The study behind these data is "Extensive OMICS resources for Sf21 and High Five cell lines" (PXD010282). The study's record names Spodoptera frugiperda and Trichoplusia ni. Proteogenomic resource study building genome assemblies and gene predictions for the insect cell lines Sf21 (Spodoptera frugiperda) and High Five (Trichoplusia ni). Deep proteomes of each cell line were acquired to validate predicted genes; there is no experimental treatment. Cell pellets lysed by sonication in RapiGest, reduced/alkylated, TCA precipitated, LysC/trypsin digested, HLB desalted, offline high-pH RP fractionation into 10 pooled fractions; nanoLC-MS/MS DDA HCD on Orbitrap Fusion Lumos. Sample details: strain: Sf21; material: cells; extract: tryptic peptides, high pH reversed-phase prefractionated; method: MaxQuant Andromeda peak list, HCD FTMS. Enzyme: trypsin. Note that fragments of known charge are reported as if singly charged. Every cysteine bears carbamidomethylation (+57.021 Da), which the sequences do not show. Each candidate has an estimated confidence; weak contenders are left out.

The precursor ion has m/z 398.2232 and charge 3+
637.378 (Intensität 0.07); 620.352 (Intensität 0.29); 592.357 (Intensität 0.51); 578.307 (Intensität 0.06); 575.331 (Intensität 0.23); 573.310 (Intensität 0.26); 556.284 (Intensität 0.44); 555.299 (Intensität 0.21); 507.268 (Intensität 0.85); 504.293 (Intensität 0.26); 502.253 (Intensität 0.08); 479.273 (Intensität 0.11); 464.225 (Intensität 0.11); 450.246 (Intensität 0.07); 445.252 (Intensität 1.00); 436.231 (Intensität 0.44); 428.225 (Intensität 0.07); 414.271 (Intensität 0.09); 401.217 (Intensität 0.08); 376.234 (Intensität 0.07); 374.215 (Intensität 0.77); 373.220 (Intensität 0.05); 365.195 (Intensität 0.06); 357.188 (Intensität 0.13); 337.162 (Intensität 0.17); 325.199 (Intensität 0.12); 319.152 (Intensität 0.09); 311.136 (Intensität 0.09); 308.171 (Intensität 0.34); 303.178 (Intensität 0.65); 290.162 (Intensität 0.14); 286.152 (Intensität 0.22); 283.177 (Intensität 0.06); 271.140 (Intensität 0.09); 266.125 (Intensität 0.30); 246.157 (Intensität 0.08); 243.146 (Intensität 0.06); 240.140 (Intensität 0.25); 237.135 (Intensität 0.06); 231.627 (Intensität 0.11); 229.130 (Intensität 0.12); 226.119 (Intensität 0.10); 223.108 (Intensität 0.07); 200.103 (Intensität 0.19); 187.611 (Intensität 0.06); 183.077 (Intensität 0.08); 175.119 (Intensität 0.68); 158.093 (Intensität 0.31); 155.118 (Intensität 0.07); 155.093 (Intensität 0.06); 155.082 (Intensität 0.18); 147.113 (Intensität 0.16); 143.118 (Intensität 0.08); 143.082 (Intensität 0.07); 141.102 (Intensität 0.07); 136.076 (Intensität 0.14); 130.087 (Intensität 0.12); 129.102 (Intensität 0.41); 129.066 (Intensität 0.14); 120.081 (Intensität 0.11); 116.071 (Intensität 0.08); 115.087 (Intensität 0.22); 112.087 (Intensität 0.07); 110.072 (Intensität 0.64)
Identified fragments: 445.252 y5 | 507.268 b5 | 374.215 y4 | 175.119 y1 | 303.178 y3 | 110.072 imm H | 592.357 a6 | 556.284 y6-NH3 | 436.231 b4 | 308.171 b3 | 158.093 y1-NH3 | 266.125 HQ internal | 620.352 b6 | 573.310 y6 | 286.152 y3-NH3 | 115.087 AA-CO internal | 200.103 QA internal | 337.162 HQA internal | 290.162 b3-H2O | 129.066 AG internal | 357.188 y4-NH3 | 229.130 y2-NH3 | 479.273 a5 | 271.140 QAA internal | 143.118 a2 | 246.157 y2 | 112.087 imm R-NH3 | 428.225 y5-NH3 | 143.082 AA internal | 450.246 HQAL internal | 237.135 VH internal | 187.611 y4++ | 365.195 VHQ internal
Assignment: AVHQALQAAGAR
Confidence: firm
Close rivals: none close
Mods: none
Chemical formula: C50H85N19O15
Calculated mass: 1191.6473 Da
Precursor error: +0.4 ppm
Specificity: one end was not made by the enzyme
Order taken from the database: A1-H3